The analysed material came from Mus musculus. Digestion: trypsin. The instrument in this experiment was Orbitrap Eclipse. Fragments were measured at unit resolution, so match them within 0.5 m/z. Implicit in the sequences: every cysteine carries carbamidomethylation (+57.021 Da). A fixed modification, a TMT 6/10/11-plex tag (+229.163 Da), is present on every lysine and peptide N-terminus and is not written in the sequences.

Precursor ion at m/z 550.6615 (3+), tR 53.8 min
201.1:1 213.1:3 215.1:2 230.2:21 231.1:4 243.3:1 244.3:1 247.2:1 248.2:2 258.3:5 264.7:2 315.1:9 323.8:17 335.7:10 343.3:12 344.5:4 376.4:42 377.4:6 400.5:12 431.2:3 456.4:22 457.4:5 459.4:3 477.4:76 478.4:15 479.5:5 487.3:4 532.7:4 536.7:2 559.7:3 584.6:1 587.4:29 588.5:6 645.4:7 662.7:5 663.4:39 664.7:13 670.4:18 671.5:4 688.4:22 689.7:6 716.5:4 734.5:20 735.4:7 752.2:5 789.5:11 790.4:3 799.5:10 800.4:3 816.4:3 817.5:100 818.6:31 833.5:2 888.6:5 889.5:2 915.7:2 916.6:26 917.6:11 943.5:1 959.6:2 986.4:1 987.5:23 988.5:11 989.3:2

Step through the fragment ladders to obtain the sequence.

With m/z 550.6615 and charge 3+, the precursor has a neutral mass of 1648.963 Da.

y series (read from the C-terminus; start 19.018, water plus a proton):
y1 376.4: +357.4 = K(+229.16)
y2 477.4: +101.0 = T
y3 663.4: +186.0 = W
y4 734.5: +71.1 = A
y5 833.5: +99.0 = V
Taking the last y ion from MH+ leaves 816.5 = a gap (residues unknown)

b-ion series, N-terminus onward, starting at 1.007 (a proton):
b1 343.3: +342.3 = L/I with the terminal +229.16
b2 456.4: +113.1 = L/I
b4 688.4: +232.0 = a gap that may be M + T (this step gives no order)
b5 817.5: +129.1 = E
b6 916.6: +99.1 = V
b7 987.5: +70.9 = A
Taking water and the last b ion from MH+ leaves 644.5 = a gap (residues unknown)

From these steps alone: LL[232.0]EVAWTK. Read L as L or I.

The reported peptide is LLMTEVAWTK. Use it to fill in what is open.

232.0: MT, 232.088 by calculation
The whole peptide comes to 1648.963 Da, against 1648.963 measured.

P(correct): 99%
Labelled peaks: 343.3 is b1; 376.4 is y1; 377.4 is y1 iso1; 400.5 is b5-H2O²⁺; 456.4 is b2; 457.4 is b2 iso1; 459.4 is y2-H2O; 477.4 is y2; 478.4 is y2 iso1; 587.4 is b3 or b8²⁺; 663.4 is y3; 670.4 is b4-H2O; 671.5 is b4-H2O iso1; 688.4 is b4; 716.5 is y4-H2O; 734.5 is y4; 735.4 is y4 iso1; 799.5 is b5-H2O; 800.4 is b5-H2O iso1; 817.5 is b5; 818.6 is b5 iso1; 833.5 is y5; 916.6 is b6; 917.6 is b6 iso1; 987.5 is b7; 988.5 is b7 iso1